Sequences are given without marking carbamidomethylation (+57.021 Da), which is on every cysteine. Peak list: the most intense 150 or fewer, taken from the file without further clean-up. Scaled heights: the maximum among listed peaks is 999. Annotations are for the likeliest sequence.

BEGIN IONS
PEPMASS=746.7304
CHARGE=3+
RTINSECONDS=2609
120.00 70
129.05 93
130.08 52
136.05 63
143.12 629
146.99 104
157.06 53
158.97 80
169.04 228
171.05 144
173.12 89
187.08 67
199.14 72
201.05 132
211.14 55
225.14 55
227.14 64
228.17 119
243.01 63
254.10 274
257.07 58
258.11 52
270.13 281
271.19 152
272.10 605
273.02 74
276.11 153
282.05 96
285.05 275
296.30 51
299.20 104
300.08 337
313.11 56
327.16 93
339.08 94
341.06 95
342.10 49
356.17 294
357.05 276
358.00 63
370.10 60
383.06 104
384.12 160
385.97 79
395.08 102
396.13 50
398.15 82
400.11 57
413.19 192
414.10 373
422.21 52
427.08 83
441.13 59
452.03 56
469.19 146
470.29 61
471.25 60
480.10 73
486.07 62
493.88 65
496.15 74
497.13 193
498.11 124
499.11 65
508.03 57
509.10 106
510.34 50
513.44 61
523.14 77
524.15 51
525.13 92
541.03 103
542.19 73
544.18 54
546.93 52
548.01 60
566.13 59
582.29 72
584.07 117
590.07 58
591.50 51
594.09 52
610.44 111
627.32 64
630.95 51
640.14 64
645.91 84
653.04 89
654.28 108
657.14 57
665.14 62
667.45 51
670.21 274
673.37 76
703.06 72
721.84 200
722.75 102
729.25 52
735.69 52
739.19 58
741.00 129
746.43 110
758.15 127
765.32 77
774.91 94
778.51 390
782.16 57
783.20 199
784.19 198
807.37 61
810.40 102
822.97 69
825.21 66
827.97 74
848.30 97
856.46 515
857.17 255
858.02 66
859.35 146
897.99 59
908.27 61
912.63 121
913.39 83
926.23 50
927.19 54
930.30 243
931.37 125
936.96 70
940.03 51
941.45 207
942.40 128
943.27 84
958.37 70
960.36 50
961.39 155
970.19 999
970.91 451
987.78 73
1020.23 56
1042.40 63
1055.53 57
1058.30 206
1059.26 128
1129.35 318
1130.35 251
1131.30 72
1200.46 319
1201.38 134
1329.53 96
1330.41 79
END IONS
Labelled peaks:
  146.99 y1 +K
  276.11 y2 +E
  413.19 y3 +H
  541.03 y4 +Q
  670.21 y5 +E
  783.20 y6 +L
  930.30 y7 +F
  1058.30 y8 +Q
  1129.35 y9 +A
  1200.46 y10 +A
  1329.53 y11 +E
  721.84 y12^2+ +L
  778.51 y13^2+ +L
  827.97 y14^2+ +V
  856.46 y15^2+ +G
  941.45 y17^2+ +GI
  970.19 y18^2+ +G
  187.08 b2 +(+42.01)-SG
  300.08 b3 +I
  414.10 b5 +GG
  523.14 y4-H2O
  282.05 b3-H2O
  339.08 b4-H2O
  509.10 b6-H2O
  566.13 b7-H2O
  645.91 b14-H2O^2+
  158.97 a2
  272.10 a3
  120.00 immonium F
  931.37 y7 isotope
  1059.26 y8 isotope
  1130.35 y9 isotope
  1201.38 y10 isotope
  1330.41 y11 isotope
Sequences that fit:
1. (+42.01)-SGIGGIGVLLEAAQFLEQHEK (prob. 99%)
Molecular formula: C100H160N26O32
Bonds covered: 19 of 20
Protein match: Max-binding protein MNT (Mnt, M9NGP0)
Taxon: Drosophila melanogaster

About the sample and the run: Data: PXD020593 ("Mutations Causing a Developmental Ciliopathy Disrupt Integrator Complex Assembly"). The study's record names Drosophila melanogaster and Homo sapiens. The study identifies INTS13 germline variants in families with an oral-facial-digital ciliopathy and tests how they affect Integrator complex assembly. These runs are affinity pull-downs from nuclear extracts of S2 cells expressing tagged wild-type INTS13, the two patient-derived INTS13 variants, or INTS15, compared with control pull-downs, to identify co-purifying Integrator subunits. Recorded for this sample: strain: S2. The digesting enzyme was trypsin. What were the spectra measured on? Orbitrap Fusion. Low-resolution MS/MS; allow 0.5 m/z on fragment masses.